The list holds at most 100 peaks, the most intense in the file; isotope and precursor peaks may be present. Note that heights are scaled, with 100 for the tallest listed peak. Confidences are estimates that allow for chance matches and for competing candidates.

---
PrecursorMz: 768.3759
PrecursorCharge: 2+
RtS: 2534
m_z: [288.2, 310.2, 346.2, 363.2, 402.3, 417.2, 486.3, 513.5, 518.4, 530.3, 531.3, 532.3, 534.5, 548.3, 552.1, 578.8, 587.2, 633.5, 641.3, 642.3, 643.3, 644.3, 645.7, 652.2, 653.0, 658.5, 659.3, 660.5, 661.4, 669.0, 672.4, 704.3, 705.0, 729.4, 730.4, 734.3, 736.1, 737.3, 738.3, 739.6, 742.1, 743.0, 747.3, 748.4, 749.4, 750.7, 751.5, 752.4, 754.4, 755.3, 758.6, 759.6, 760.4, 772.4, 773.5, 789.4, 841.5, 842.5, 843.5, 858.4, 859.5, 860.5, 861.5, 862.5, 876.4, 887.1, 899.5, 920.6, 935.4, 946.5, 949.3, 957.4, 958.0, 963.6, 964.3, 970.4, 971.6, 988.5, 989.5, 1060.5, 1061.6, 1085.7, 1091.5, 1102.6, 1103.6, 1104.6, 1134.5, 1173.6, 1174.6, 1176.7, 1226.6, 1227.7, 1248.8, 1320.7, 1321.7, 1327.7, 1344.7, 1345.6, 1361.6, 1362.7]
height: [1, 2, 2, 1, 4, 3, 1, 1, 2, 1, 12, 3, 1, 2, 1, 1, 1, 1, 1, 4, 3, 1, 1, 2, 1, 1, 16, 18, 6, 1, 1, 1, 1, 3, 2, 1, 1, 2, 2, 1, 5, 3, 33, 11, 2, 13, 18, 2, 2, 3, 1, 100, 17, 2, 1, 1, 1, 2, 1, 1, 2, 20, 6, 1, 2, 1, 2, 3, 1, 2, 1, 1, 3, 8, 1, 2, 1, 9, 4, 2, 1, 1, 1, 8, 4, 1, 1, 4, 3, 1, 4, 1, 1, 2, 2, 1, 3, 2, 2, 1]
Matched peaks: 402.3 y3, 531.3 y4, 660.5 y5, 747.3 y6, 860.5 y7, 988.5 y8, 1102.6 y9, 1173.6 y10, 1320.7 y11, 548.3 b5, 876.4 b8, 642.3 y5-H2O, 729.4 y6-H2O, 417.2 b4-NH3, 659.3 b6-NH3, 1344.7 b12-NH3, 759.6 p-H2O^2, 532.3 y4 13C, 661.4 y5 13C, 748.4 y6 13C, 861.5 y7 13C, 989.5 y8 13C, 1103.6 y9 13C, 1174.6 y10 13C, 1321.7 y11 13C, 1345.6 b12-NH3 13C
Plausible peptides:
1. QSFANQLSEENIR (99%)
Formula: C64H102N20O24
Error: -0.2 ppm
Bond coverage: 9 of 12
Measured neutral mass: 1534.737 Da
Order not fixed by the main ion series: Q1-S2, N11-R13

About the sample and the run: The sample: medium: YCFA medium. The proteins underwent trypsin digestion. The peptide ions were fragmented by CID. Fragment masses are of low resolution, good to about 0.5 m/z.